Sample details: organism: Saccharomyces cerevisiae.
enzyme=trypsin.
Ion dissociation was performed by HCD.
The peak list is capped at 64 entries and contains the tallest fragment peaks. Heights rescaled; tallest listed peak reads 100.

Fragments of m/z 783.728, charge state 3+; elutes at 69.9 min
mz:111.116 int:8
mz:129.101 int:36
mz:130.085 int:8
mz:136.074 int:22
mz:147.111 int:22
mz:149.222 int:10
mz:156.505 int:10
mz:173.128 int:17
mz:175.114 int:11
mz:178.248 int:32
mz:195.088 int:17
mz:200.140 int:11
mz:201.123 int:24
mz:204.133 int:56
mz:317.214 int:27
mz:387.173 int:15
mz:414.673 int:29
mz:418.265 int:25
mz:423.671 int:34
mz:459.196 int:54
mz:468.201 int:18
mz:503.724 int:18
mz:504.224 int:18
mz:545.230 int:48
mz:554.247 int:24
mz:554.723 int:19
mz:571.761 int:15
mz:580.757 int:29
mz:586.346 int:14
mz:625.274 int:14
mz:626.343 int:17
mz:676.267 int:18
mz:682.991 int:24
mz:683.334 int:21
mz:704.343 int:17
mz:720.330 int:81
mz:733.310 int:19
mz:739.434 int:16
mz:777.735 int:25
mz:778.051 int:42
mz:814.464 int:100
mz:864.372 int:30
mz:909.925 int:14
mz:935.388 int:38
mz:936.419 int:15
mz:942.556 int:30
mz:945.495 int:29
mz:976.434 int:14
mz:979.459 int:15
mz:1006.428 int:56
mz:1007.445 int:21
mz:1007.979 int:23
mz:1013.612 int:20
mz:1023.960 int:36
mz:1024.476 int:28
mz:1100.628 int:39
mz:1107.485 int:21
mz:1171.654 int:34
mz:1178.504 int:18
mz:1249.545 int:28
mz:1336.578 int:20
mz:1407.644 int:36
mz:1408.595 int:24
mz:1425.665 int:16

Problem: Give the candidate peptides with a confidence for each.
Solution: {"RDDSMATSAATAASAKPDALTIGK": "98%"}

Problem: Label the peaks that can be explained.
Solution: 129.10 y_1-18; 130.09 y_1-17; 147.11 y_1; 200.14 internal-AK; 201.12 y_4-17^2; 204.13 y_2; 317.21 y_3; 418.27 y_4; 423.67 b_8-18^2; 459.20 b_9-18^2; 468.20 b_9^2; 503.72 b_10^2; 504.22 b_10^2 M+1; 545.23 b_11-18^2; 554.25 b_11^2; 580.76 b_12-18^2; 586.35 y_12^2; 625.27 b_13^2; 676.27 b_6; 777.74 parent-18^3; 778.05 parent-17^3; 814.46 y_8; 909.93 b_19^2; 935.39 b_9; 942.56 y_9; 1006.43 b_10; 1007.98 b_21-18^2; 1013.61 y_10; 1100.63 y_11; 1107.49 b_11; 1171.65 y_12; 1178.50 b_12; 1249.55 b_13; 1336.58 b_14; 1407.64 b_15